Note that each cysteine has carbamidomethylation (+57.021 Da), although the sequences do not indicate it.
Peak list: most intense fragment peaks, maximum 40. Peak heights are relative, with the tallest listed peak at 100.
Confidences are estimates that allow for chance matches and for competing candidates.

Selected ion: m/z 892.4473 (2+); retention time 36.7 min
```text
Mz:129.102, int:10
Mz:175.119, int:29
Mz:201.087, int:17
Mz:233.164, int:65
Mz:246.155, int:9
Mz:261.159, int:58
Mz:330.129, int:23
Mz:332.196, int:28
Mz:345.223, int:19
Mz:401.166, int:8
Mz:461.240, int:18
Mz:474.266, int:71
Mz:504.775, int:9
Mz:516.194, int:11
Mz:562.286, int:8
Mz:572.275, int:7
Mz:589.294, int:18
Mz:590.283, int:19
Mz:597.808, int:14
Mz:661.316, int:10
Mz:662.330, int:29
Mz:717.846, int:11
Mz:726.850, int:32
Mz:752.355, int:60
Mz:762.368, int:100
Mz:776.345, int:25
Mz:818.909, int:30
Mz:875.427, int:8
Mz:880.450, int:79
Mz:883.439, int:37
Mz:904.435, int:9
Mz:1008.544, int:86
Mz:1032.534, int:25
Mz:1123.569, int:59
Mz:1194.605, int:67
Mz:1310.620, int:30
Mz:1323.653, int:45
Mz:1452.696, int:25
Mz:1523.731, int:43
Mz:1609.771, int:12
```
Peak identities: {"175.119": "y1", "246.155": "y2", "345.223": "y3", "474.266": "y4", "589.294": "y5", "752.355": "y6", "880.450": "y7", "1008.544": "y8", "504.775": "y8++", "1123.569": "y9", "562.286": "y9++", "1194.605": "y10", "597.808": "y10++", "1323.653": "y11", "662.330": "y11++", "1452.696": "y12", "726.850": "y12++", "1523.731": "y13", "762.368": "y13++", "818.909": "y14++", "261.159": "b2", "332.196": "b3", "461.240": "b4", "590.283": "b5", "661.316": "b6", "776.345": "b7", "904.435": "b8", "1032.534": "b9", "1310.620": "b11", "1609.771": "b14", "717.846": "y12-H2O++", "572.275": "b5-H2O", "233.164": "a2", "883.439": "precursor-H2O++", "201.087": "internal AE", "330.129": "internal AEE", "401.166": "internal AEEA"}
Peptide matches:
1) FLAEEADKKYDEVAR (0.99)
Chemical formula: C79H122N20O27
Cleavages seen: 14 of 14
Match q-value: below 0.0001
Precursor neutral mass: 1782.880 Da

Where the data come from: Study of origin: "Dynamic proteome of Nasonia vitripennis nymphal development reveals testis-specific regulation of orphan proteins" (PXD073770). Sample species: Nasonia vitripennis. Proteins were cut into peptides with trypsin. Analysis was carried out on Q Exactive HF.